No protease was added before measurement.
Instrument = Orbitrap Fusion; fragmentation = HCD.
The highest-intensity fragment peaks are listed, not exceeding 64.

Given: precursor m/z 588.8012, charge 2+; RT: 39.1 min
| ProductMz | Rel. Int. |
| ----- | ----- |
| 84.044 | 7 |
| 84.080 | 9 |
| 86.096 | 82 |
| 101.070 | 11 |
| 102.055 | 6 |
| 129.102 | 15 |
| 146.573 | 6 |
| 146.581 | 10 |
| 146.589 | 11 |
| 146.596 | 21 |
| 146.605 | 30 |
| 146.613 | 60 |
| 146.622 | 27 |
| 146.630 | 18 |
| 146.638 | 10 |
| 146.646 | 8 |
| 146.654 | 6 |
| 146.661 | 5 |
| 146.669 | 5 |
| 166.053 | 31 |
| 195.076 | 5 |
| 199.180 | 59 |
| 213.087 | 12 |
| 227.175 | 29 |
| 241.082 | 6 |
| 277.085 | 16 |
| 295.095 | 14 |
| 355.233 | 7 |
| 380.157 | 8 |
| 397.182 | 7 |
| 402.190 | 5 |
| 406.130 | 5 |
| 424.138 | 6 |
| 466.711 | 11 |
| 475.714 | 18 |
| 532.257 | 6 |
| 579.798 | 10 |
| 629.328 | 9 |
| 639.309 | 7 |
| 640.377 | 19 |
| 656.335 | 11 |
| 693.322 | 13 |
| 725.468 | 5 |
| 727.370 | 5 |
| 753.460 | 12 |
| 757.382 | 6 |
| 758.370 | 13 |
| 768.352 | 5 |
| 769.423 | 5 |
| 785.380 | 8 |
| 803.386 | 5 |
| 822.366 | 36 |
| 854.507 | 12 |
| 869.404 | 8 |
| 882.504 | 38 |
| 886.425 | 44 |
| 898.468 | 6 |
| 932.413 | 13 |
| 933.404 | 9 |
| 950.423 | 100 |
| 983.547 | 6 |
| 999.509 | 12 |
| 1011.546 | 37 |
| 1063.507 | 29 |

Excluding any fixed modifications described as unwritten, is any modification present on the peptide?
Yes, the following: oxidation on M9.

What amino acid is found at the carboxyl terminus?
The residue is methionine (M).

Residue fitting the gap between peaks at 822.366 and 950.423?
A residue mass of 128.059, that of glutamine (Q), matches the observed gap of 128.057.

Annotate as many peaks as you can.
166.053 → y1 +M[Oxidation]
295.095 → y2 +E
424.138 → y3 +E
693.322 → y5 +RI
822.366 → y6 +E
950.423 → y7 +Q
475.714 → y7²⁺
1063.507 → y8 +L
532.257 → y8²⁺
227.175 → b2 +IL
355.233 → b3 +Q
640.377 → b5 +ER
753.460 → b6 +I
882.504 → b7 +E
1011.546 → b8 +E
277.085 → y2-H2O
406.130 → y3-H2O
629.328 → y5-CH4SO
758.370 → y6-CH4SO
886.425 → y7-CH4SO
932.413 → y7-H2O
933.404 → y7-NH3
466.711 → y7-H2O²⁺
999.509 → y8-CH4SO
199.180 → a2
725.468 → a6
854.507 → a7
983.547 → a8
579.798 → p-H2O²⁺
84.044 → imm. E-H2O
86.096 → imm. L/I
101.070 → imm. Q
102.055 → imm. E

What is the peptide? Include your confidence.
ILQERIEEM[Oxidation] [99%]

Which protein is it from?
M-phase phosphoprotein 9 (MPHOSPH9, Q99550), residues 691 to 699.